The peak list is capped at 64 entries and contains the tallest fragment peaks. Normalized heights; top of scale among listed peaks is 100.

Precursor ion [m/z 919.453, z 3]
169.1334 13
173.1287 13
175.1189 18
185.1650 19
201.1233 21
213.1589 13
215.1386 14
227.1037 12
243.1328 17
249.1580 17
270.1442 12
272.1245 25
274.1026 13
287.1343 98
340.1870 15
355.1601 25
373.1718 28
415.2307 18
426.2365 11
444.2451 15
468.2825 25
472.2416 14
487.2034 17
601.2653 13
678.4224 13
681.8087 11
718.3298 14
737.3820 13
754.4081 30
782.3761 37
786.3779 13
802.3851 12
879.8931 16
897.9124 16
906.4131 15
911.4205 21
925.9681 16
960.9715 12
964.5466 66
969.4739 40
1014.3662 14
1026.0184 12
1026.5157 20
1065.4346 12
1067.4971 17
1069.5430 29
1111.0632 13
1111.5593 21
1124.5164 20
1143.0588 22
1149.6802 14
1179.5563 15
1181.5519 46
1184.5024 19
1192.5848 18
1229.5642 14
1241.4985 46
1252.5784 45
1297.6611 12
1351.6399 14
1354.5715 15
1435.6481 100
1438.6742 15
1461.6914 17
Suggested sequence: VGDTVM(+15.99)SISWEDAEAGKPLPEIKPGN
Estimated confidence: fairly high, 90%
Mods: oxidation on M6
Formula: C120H190N30O42S
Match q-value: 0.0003
Protein match: Large ribosomal subunit protein uL2 (rplB, O66434)
Protein positions: 128-153
Observed mass: 2755.337 Da
Specificity: one end was not made by the enzyme
Ions assigned:
272.12 b(3)
274.10 internal GDT
287.13 y(3)
340.19 internal LPE
355.16 b(4)-H2O
373.17 b(4)
415.23 y(4)
444.25 a(5)
468.28 internal PEIK
472.24 b(5)
601.27 b(6)-H2O
678.42 internal PLPEIK
737.38 y(7)-NH3
754.41 y(7)
906.41 b(9)
925.97 y(17)^2
960.97 y(18)-NH3^2
964.55 y(9)
969.47 y(18)^2
1026.02 y(19)^2
1026.52 y(19)^2+i
1069.54 y(20)^2
1111.06 y(21)-CH4SO^2
1111.56 y(21)-CH4SO^2+i
1143.06 y(21)^2
1192.58 y(22)^2

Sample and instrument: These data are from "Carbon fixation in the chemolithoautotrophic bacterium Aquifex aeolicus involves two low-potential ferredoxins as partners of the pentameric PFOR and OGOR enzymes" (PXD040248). Species: Aquifex aeolicus. The peptides result from digestion with trypsin. Spectra were acquired by HCD fragmentation; the instrument was Q Exactive.